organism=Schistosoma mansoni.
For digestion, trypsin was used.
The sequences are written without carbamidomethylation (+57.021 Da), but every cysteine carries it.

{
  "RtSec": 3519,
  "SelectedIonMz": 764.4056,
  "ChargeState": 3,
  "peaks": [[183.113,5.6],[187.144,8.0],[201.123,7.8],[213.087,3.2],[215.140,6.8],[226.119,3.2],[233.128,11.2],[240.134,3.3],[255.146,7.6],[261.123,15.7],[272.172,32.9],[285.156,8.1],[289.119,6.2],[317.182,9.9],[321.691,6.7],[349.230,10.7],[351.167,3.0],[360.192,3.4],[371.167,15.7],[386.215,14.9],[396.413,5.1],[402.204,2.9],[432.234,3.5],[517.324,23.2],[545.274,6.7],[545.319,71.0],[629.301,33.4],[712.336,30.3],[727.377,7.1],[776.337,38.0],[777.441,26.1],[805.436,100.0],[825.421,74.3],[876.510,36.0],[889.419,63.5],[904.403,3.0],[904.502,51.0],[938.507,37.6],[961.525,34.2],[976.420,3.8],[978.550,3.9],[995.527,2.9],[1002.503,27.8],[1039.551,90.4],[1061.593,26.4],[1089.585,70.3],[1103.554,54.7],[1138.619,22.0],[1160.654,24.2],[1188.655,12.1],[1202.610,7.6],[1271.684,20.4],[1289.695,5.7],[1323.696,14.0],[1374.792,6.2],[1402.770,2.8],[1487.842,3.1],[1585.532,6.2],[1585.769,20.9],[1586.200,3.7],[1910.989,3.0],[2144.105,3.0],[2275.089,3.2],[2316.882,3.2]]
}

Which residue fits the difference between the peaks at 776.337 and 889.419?
Subtraction gives 113.082, which matches the residue mass of leucine or isoleucine (L/I) (113.084).

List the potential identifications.
ARGFIPYVGQVTIIM[+15.9949]NENPR
Estimated probability: 99%

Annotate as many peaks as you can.
- internal-VT-H2O, 183.11
- internal-TI-CO, 187.14
- internal-VT, 201.12
- internal-TI, 215.14
- internal-PY-CO, 233.13
- y2-NH3, 255.15
- internal-PY, 261.12
- y2, 272.17
- internal-VGQ, 285.16
- b6^2, 321.69
- internal-PYV, 360.19
- y3, 386.22
- b4, 432.23
- a5, 517.32
- internal-PYVGQ, 545.27
- b5, 545.32
- y5, 629.30
- y6-CH4SO, 712.34
- y6, 776.34
- a7, 777.44
- b7, 805.44
- y14^2, 825.42
- a8, 876.51
- y7, 889.42
- b8, 904.50
- y8-CH4SO, 938.51
- b9, 961.53
- y8, 1002.50
- y9-CH4SO, 1039.55
- a10, 1061.59
- b10, 1089.59
- y9, 1103.55
- y10-CH4SO, 1138.62
- a11, 1160.65
- b11, 1188.66
- y10, 1202.61
- b12-H2O, 1271.68
- b12, 1289.70
- y12-CH4SO, 1323.70

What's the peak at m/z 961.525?
The identity of the m/z 961.525 peak is b9: the first 9 residues (ARGFIPYVG), charge 1+.